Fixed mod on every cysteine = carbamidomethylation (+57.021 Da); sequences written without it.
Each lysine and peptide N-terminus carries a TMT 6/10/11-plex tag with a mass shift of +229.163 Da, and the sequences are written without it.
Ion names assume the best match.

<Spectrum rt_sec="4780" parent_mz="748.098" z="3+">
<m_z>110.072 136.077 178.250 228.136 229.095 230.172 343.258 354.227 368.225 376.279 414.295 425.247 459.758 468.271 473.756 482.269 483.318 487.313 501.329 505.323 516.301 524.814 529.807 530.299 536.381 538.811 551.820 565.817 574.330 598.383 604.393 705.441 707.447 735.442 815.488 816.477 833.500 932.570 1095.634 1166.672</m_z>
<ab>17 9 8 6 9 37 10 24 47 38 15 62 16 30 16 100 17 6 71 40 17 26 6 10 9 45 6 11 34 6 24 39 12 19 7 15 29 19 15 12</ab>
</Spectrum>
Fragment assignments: 376.279: y1, 505.323: y2, 604.393: y3, 705.441: y4, 833.500: y5, 932.570: y6, 1095.634: y7, 1166.672: y8, 343.258: b1, 414.295: b2, 501.329: b3, 598.383: b4, 735.442: b5, 368.225: b5^2, 425.247: b6^2, 482.269: b7^2, 538.811: b8^2, 574.330: b9^2, 487.313: y2-H2O, 815.488: y5-H2O, 816.477: y5-NH3, 483.318: b3-H2O, 473.756: b7-NH3^2, 529.807: b8-H2O^2, 530.299: b8-NH3^2, 565.817: b9-NH3^2, 707.447: a5, 228.136: NL internal, 229.095: NN internal, 110.072: imm. H, 136.077: imm. Y, 230.172: tag ion
Peptide: LASPHNNLAYVQTVEK, 99%
Modifications: only the fixed ones | Formula: C95[13C]8H166N24[15N]2O29 | Monoisotopic mass: 2241.2523 Da | Matched intensity: 85% | Bond coverage: 15 of 15 | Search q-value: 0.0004 | Precursor neutral mass: 2241.272 Da | Residues whose order the peaks leave open: none

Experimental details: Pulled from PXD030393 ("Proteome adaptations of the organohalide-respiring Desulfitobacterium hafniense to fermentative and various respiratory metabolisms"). The sample is from Desulfitobacterium hafniense DCB-2. Digested with trypsin. Recorded with HCD fragmentation (instrument: Orbitrap Fusion Lumos).